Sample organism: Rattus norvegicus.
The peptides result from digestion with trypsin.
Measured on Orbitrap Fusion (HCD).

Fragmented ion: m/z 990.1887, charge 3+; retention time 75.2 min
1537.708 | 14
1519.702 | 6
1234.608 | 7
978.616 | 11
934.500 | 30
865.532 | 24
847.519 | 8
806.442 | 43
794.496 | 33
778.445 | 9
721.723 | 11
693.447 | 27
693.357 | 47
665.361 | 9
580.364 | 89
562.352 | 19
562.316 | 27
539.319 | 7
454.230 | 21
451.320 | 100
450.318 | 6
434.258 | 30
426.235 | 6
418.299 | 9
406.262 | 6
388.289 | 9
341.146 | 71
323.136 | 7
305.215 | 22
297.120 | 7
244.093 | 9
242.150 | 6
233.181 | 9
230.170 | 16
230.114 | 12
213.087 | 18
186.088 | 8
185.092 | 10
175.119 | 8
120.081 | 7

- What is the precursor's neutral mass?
  Multiplying (m/z − 1.00728) by 3 gives a neutral mass of 2967.544 Da.

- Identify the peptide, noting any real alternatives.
  (+304.21)-EQMIQGQDSSEPDQLLATLEK(+304.21) (99%)

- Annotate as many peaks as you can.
  451.320 y(1), 580.364 y(2), 693.447 y(3), 794.496 y(4), 865.532 y(5), 978.616 y(6), 434.258 b(1), 562.316 b(2), 693.357 b(3), 806.442 b(4), 934.500 b(5), 1234.608 b(8), 1537.708 b(11), 562.352 y(2)-H2O, 847.519 y(5)-H2O, 1519.702 b(11)-H2O, 406.262 a(1), 665.361 a(3), 778.445 a(4), 185.092 int(PD-CO), 186.088 int(QG), 213.087 int(PD), 242.150 int(IQ), 244.093 int(QD), 341.146 int(PDQ), 454.230 int(PDQL), 305.215 tag ion

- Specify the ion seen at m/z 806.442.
  That's b(4) at m/z 806.442, in other words the first 4 residues (EQMI), charge 1+.